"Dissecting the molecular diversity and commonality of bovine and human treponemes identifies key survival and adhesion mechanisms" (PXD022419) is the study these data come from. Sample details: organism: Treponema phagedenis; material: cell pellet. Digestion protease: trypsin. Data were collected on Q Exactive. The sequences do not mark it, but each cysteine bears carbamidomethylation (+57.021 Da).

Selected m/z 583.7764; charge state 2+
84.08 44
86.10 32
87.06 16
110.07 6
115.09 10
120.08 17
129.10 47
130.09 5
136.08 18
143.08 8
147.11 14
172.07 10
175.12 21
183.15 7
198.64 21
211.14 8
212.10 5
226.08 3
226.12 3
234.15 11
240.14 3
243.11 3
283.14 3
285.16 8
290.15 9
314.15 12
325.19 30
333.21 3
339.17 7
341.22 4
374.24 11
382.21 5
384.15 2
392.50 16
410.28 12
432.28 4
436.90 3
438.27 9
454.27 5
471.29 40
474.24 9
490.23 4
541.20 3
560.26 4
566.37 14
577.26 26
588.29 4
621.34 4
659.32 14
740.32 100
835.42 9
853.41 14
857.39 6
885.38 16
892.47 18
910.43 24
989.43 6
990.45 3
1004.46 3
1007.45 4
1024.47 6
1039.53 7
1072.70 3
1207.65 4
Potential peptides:
1. AANGIYSAEDR, probability 99%
Mods: none; Molecular formula: C48H75N15O19; Calculated mass: 1165.5364 Da; Error: +1.6 ppm; Cleavages seen: 8 of 10; Precursor neutral mass: 1165.538 Da; Peptide ends: one end was not made by the enzyme; Order not shown by the fragments: A8-E9
Labelled peaks:
740.32: y6
86.10: imm. L/I
577.26: y5
910.43: y8
175.12: y1
136.08: imm. Y
87.06: imm. N
853.41: y7
314.15: b4
115.09: a2
290.15: y2
143.08: b2
285.16: int. NGI
1024.47: y9
1007.45: y9-NH3
490.23: y4
243.11: int. ANG